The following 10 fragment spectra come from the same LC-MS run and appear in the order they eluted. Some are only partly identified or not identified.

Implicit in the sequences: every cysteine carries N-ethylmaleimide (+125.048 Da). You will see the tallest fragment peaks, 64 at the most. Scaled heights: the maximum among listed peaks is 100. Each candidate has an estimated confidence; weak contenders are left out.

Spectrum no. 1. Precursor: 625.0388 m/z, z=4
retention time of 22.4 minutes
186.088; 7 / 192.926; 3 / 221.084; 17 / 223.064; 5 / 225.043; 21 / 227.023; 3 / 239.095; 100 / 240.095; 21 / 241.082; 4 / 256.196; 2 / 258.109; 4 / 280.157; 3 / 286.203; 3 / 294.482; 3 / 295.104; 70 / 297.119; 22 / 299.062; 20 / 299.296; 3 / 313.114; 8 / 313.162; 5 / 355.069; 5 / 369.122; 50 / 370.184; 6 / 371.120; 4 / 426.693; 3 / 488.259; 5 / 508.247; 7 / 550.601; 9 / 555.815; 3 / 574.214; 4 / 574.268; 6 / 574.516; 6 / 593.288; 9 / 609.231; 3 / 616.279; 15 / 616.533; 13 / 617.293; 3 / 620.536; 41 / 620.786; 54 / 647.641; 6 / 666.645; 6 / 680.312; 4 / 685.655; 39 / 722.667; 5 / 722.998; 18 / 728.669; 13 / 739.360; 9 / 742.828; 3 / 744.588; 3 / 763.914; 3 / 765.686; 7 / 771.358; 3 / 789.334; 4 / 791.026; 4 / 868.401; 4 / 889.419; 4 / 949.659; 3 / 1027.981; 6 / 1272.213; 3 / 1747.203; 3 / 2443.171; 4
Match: QGQEGGYQQRPSGQQQ[Deamidated]GGHQQGR
Estimated probability: 80%
Also possible: something unlisted [20%]
Peak labels:
186.088 → b2
297.119 → b3-NH3
313.162 → y5^2+
370.184 → y7^2+
488.259 → y4
550.601 → y15^3+
593.288 → y16^3+
620.536 → precursor-H2O^4+
620.786 → precursor-NH3^4+
647.641 → y17^3+
666.645 → y18^3+
685.655 → y19^3+
728.669 → y20^3+
739.360 → y7
742.828 → b14-NH3^2+
771.358 → y21^3+
868.401 → y8
889.419 → y16^2+
1027.981 → y19^2+

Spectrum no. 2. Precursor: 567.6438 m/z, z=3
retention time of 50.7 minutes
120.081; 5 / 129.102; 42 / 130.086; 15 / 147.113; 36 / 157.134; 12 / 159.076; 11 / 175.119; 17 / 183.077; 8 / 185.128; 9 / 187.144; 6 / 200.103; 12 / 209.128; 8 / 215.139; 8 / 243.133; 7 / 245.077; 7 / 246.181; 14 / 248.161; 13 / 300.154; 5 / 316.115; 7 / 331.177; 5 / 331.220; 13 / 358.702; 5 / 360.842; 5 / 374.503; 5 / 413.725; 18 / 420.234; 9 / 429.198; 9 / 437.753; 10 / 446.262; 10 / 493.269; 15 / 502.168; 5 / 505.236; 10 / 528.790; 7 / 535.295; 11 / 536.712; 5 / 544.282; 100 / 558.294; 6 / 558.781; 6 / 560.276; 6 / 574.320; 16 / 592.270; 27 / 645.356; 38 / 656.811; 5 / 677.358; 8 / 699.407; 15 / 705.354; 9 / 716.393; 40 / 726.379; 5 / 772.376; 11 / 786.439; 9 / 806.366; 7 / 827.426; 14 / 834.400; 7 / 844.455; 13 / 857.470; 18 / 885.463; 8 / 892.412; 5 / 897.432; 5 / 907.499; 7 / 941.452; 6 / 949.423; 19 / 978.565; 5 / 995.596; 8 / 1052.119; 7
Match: KKAELESAQAAQAQ[Deamidated]VK
Estimated probability: 95%
Molecular formula: C72H125N21O26
Precursor error: -0.5 ppm
Bonds covered: 10 of 15
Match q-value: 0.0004
Protein match: N(Alpha)-acetyltransferase 15/16, isoform A (Naa15-16, Q9VWI2)
Protein's organism: Drosophila melanogaster
Peak labels:
129.102 → b2^2+
130.086 → y1-NH3
147.113 → y1
246.181 → y2
300.154 → internal-AQ[Deamidated]V
358.702 → y7^2+
420.234 → b8-H2O^2+
446.262 → y4
493.269 → b9^2+
528.790 → b10^2+
574.320 → y5
645.356 → y6
699.407 → b6
716.393 → y7
786.439 → b7
827.426 → y8-NH3
844.455 → y8
857.470 → b8

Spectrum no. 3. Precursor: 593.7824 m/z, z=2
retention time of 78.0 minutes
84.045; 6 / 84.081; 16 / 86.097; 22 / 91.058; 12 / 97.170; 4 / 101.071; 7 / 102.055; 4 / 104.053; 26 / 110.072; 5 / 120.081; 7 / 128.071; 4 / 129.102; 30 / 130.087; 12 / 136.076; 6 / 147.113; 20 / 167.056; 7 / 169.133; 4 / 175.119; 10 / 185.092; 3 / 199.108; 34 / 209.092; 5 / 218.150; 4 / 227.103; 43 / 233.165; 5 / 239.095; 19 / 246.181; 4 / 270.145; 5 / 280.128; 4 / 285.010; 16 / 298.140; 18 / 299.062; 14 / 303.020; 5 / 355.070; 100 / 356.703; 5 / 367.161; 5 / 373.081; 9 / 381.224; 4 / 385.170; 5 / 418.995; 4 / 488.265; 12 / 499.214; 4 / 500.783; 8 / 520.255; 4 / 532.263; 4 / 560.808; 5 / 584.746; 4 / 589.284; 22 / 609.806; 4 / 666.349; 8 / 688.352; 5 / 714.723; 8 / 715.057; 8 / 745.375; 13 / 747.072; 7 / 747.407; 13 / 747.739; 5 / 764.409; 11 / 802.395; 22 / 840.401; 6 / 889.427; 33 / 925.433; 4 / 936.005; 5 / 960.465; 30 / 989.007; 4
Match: [Delta:H(2)C(2)]-EAASGGVGGNWR
Estimated probability: 85%
Also possible: something unlisted [15%]
Precursor error: -2.1 ppm
Bonds covered: 8 of 11
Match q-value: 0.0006
Protein match: Eukaryotic translation initiation factor 3 subunit A (eIF3a, Q9VN25)
Protein's organism: Drosophila melanogaster
Peak labels:
84.045 → imm(E-H2O)
102.055 → imm(E)
128.071 → a1
175.119 → y1
199.108 → a2
209.092 → b2-H2O
227.103 → b2
270.145 → a3
280.128 → b3-H2O
298.140 → b3
367.161 → b4-H2O
385.170 → b4
499.214 → b6
532.263 → y4
589.284 → y5
688.352 → y6
745.375 → y7
802.395 → y8
889.427 → y9
960.465 → y10

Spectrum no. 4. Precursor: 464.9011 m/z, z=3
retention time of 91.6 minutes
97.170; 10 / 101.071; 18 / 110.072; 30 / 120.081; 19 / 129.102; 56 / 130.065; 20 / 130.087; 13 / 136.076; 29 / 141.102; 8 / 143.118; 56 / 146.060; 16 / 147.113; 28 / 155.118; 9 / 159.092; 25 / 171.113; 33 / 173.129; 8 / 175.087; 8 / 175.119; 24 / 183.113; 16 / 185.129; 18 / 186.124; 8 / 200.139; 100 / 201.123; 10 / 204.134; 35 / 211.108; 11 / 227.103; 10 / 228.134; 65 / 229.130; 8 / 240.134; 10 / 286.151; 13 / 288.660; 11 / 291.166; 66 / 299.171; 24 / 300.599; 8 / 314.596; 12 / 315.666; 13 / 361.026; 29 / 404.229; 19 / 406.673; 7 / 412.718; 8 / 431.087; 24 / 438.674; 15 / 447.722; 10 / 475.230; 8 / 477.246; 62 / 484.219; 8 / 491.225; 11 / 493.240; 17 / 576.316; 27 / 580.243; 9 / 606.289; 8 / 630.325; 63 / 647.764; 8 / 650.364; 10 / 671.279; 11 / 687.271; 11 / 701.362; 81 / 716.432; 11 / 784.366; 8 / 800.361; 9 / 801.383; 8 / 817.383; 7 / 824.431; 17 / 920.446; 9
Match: QYH[Oxidation]TTGLVWSGK
Estimated probability: 30%
Also possible: something unlisted [70%]
Peak labels:
101.071 → a1
110.072 → imm(H)
129.102 → y1-H2O
130.087 → y1-NH3
136.076 → imm(Y)
147.113 → y1
159.092 → imm(W)
186.124 → y2-H2O
204.134 → y2
288.660 → y5^2+
291.166 → y3
477.246 → y4
576.316 → y5
687.271 → b6-NH3
800.361 → b7-NH3
817.383 → b7

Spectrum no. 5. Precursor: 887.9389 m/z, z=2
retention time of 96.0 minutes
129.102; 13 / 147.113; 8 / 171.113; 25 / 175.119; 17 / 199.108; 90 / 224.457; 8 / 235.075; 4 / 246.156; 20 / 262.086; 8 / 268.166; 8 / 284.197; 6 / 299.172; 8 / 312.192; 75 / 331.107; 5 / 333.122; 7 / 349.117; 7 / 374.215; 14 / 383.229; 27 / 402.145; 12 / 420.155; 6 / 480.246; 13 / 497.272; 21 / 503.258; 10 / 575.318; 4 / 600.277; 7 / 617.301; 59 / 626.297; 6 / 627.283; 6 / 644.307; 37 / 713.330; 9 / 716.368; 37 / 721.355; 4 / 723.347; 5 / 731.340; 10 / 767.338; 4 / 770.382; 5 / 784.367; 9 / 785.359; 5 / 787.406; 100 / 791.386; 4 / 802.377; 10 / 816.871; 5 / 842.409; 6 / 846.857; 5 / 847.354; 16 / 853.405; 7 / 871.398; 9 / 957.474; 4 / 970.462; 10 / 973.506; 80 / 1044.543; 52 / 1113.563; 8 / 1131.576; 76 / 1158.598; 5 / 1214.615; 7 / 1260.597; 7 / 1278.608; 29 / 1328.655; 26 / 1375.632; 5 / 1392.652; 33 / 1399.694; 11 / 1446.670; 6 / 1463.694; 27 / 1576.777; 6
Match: [Delta:H(2)C(2)]-TALANM[Oxidation]SASVAVNEQAR
Estimated probability: 65%
Also possible: something unlisted [35%]
Peak labels:
171.113 → a2
175.119 → y1
199.108 → b2
235.075 → internal-M[Oxidation]S
246.156 → y2
262.086 → internal-NM[Oxidation]
284.197 → a3
299.172 → internal-LAN
312.192 → b3
331.107 → internal-NM[Oxidation]S-H2O
333.122 → internal-ANM[Oxidation]
349.117 → internal-NM[Oxidation]S
374.215 → y3
383.229 → b4
420.155 → internal-ANM[Oxidation]S
480.246 → b5-NH3
497.272 → b5
503.258 → y4
600.277 → y5-NH3
617.301 → y5
626.297 → b6-H2O
627.283 → b6-NH3
644.307 → b6
713.330 → b7-H2O
716.368 → y6
723.347 → y14-H2O^2+
731.340 → b7
770.382 → y7-NH3
784.367 → b8-H2O
787.406 → y7
802.377 → b8
871.398 → b9-H2O
970.462 → b10-H2O
973.506 → y9
1044.543 → y10
1113.563 → y11-H2O
1131.576 → y11
1214.615 → y12-CH4SO
1260.597 → y12-H2O
1278.608 → y12
1328.655 → y13-CH4SO
1375.632 → y13-NH3
1392.652 → y13
1399.694 → y14-CH4SO
1446.670 → y14-NH3
1463.694 → y14
1576.777 → y15

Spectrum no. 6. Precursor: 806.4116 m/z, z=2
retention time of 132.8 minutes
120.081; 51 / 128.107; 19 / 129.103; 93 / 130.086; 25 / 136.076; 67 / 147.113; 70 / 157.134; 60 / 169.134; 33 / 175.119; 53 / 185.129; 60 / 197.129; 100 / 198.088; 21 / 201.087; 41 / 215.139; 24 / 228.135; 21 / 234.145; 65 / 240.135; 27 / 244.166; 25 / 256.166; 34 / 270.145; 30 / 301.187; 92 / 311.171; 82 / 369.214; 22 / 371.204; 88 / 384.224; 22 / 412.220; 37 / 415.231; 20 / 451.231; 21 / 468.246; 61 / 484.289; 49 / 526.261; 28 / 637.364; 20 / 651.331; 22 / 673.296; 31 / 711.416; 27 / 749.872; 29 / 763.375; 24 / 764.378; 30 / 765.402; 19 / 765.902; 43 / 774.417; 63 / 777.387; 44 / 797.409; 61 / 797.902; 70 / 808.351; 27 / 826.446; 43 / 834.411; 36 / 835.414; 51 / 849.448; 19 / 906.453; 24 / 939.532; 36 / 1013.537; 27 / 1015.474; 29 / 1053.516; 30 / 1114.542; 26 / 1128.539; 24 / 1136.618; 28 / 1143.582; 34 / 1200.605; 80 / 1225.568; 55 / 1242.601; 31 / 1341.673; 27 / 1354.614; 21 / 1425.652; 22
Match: [Delta:H(2)C(2)]-IGNTGGM[Oxidation]LDNILHSK
Estimated probability: 80%
Also possible: something unlisted [20%]
Peak labels:
129.103 → y1-H2O
130.086 → y1-NH3
147.113 → y1
169.134 → a2
197.129 → b2
234.145 → y2
311.171 → b3
371.204 → y3
384.224 → a4
412.220 → b4
451.231 → b5-H2O
484.289 → y4
526.261 → b6
651.331 → y12^2+
673.296 → b7
711.416 → y6
774.417 → precursor-CH4SO^2+
797.409 → precursor-H2O^2+
797.902 → precursor-NH3^2+
826.446 → y7
939.532 → y8
1128.539 → b11
1143.582 → y10
1200.605 → y11

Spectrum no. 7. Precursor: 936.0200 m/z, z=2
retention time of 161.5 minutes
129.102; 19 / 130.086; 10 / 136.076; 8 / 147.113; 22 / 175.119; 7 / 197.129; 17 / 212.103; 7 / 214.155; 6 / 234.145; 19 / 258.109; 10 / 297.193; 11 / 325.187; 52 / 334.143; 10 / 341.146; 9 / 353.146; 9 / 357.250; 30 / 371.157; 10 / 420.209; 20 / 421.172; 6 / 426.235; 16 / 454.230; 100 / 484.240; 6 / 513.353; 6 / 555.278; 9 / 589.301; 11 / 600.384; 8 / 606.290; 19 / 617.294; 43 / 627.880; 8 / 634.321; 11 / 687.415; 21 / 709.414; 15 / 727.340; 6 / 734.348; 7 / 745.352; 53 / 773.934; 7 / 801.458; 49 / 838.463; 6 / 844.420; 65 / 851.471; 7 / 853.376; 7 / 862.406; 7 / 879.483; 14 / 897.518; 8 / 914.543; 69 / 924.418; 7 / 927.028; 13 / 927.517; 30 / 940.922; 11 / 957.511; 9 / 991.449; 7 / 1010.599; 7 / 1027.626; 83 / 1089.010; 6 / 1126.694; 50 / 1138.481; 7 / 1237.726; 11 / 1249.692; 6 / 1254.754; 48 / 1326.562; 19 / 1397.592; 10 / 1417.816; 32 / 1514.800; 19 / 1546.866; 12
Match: [Delta:H(2)C(2)]-IGQEYQVILNSSRPLK
Estimated probability: 85%
Also possible: something unlisted [15%]
Precursor error: -3.1 ppm
Bonds covered: 13 of 15
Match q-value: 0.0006
Protein match: TEP1-F (Tep4, M9PDR0)
Protein's organism: Drosophila melanogaster
Peak labels:
129.102 → y1-H2O
130.086 → y1-NH3
136.076 → imm(Y)
147.113 → y1
197.129 → b2
258.109 → internal-QE
297.193 → a3
325.187 → b3
357.250 → y3
421.172 → internal-QEY
426.235 → a4
454.230 → b4
513.353 → y4
589.301 → a5
600.384 → y5
617.294 → b5
627.880 → y11^2+
687.415 → y6
709.414 → y12^2+
727.340 → b6-H2O
745.352 → b6
773.934 → y13^2+
801.458 → y7
844.420 → b7
897.518 → y8-NH3
914.543 → y8
927.517 → precursor-NH3^2+
957.511 → b8
1010.599 → y9-NH3
1027.626 → y9
1126.694 → y10
1237.726 → y11-NH3
1254.754 → y11
1417.816 → y12
1514.800 → b13
1546.866 → y13

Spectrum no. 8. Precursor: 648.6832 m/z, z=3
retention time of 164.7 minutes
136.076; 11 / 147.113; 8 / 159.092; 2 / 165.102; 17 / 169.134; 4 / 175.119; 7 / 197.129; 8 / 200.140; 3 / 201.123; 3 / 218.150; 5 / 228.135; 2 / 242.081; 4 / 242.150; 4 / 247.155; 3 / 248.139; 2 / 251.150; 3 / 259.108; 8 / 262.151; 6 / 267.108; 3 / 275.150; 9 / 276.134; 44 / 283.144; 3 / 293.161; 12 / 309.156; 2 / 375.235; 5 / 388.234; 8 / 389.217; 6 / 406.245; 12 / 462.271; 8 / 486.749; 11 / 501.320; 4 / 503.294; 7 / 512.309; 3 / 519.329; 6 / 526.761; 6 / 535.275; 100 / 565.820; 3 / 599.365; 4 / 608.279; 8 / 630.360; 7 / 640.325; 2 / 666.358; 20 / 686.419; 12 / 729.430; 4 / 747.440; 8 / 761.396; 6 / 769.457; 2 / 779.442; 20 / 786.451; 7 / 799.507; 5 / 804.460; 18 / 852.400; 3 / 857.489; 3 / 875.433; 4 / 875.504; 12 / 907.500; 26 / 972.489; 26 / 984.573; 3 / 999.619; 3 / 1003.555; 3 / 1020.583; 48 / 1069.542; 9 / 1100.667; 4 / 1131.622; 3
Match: [Acetyl]-LHIIEVGAPPNGNQPFAK
Estimated probability: 75%
Also possible: something unlisted [25%]
Peak labels:
147.113 → y1
200.140 → y2-H2O
201.123 → y2-NH3
218.150 → y2
228.135 → internal-VGA
251.150 → internal-HI
275.150 → b2-H2O
293.161 → b2
309.156 → internal-PPN
388.234 → b3-H2O
406.245 → b3
462.271 → y4
486.749 → y9^2+
501.320 → b4-H2O
519.329 → b4
526.761 → y10-NH3^2+
535.275 → y10^2+
608.279 → internal-PPNGNQ
630.360 → b5-H2O
640.325 → y13-NH3^2+
729.430 → b6-H2O
747.440 → b6
761.396 → y7
786.451 → b7-H2O
804.460 → b7
857.489 → b8-H2O
875.433 → y8
875.504 → b8
972.489 → y9
1069.542 → y10

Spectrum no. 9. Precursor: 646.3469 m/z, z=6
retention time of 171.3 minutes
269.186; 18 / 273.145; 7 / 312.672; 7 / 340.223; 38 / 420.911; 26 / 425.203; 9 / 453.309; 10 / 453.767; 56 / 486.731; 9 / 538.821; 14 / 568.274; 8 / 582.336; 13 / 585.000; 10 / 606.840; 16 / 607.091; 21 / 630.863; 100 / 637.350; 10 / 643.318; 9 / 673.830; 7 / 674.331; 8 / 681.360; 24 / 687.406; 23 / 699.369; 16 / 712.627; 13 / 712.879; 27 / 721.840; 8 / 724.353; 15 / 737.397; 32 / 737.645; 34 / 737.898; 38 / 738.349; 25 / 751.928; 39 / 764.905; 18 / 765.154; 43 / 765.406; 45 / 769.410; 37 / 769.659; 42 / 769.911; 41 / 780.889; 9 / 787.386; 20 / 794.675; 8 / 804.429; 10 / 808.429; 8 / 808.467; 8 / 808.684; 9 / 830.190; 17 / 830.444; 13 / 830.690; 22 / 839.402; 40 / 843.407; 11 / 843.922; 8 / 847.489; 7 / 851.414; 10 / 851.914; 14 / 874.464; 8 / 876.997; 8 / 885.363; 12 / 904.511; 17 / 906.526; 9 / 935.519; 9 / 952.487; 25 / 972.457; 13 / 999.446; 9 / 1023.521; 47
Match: QLAELSGVQVEDLHRESIDHIEIPSAVPGNPPLRR selected as M+1
Estimated probability: 90%
Molecular formula: C168H275N51O54
Bonds covered: 9 of 34
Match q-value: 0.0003
Protein match: Isoleucine--tRNA ligase, cytoplasmic (IleRS, Q8MSW0)
Protein's organism: Drosophila melanogaster
Peak labels:
420.911 → y12^3+
425.203 → b4-NH3
453.767 → y8^2+
538.821 → y10^2+
582.336 → y11^2+
585.000 → y16^3+
630.863 → y12^2+
681.360 → b7-H2O
687.406 → y13^2+
699.369 → b7
751.928 → y14^2+
808.467 → y15^2+
876.997 → y16^2+
906.526 → y8

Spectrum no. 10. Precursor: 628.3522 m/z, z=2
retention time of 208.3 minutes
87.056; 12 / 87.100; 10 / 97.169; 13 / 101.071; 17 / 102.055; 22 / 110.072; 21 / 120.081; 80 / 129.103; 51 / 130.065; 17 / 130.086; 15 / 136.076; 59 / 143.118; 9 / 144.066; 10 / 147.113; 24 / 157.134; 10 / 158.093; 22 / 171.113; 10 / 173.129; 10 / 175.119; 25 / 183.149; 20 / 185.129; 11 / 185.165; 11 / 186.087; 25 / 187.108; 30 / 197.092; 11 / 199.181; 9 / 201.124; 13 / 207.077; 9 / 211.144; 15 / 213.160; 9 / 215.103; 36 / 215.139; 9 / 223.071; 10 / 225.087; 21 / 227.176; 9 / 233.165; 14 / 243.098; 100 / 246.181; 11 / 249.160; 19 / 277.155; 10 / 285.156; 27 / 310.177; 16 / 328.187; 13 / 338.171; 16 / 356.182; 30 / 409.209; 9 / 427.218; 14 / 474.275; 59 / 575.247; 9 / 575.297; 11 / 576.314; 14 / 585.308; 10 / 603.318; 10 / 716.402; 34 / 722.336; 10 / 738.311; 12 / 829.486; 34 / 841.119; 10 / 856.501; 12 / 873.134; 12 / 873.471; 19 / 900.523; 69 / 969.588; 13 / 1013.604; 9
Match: [Acetyl]-EAIALLEPMVK
Estimated probability: 75%
Also possible: something unlisted [25%]
Peak labels:
102.055 → imm(E)
129.103 → y1-H2O
130.086 → y1-NH3
144.066 → a1
147.113 → y1
215.103 → a2
225.087 → b2-H2O
243.098 → b2
246.181 → y2
328.187 → a3
338.171 → b3-H2O
356.182 → b3
409.209 → b4-H2O
427.218 → b4
474.275 → y4
585.308 → y5-H2O
603.318 → y5
716.402 → y6
829.486 → y7
900.523 → y8
1013.604 → y9

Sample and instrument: Biological source: Drosophila melanogaster. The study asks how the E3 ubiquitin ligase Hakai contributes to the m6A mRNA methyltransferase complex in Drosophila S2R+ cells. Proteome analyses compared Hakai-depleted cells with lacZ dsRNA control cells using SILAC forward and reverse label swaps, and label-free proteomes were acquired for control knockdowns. Recorded for this sample: strain: S2R+; material: cells; genotype: control knockdown (lacZ dsRNA). Cleaved with trypsin. The instrument was Q Exactive Plus, and the fragmentation method was HCD.